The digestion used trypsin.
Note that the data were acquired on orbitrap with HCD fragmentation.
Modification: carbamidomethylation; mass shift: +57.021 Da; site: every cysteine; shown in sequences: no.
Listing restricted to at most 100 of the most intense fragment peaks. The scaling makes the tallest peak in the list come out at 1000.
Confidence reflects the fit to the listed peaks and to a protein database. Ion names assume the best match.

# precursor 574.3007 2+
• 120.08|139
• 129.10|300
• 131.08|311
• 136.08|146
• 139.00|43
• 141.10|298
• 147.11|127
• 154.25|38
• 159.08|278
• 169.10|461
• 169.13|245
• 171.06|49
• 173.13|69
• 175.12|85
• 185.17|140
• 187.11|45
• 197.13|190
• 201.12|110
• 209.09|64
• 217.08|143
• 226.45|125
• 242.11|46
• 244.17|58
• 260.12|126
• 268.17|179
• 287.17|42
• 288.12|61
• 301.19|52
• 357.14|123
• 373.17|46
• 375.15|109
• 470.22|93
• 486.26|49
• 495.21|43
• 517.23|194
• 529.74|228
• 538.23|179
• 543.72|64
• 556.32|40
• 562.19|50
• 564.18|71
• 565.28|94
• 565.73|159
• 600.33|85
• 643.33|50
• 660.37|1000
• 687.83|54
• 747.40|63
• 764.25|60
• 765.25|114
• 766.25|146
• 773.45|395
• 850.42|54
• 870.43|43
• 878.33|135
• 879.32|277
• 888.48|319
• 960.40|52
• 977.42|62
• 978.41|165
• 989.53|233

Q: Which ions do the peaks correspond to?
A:
  660.37 y6
  773.45 y7
  888.48 y8
  131.08 a2
  159.08 b2
  989.53 y9
  260.12 b3
  357.14 b4-H2O
  375.15 b4
  470.22 b5-H2O
  175.12 y1
  643.33 y6-NH3
  486.26 y9-H2O^2+
  373.17 internal-SPTS
  242.11 b3-H2O
  287.17 y5^2+

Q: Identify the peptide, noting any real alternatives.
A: SATDLSPTSLR (0.99)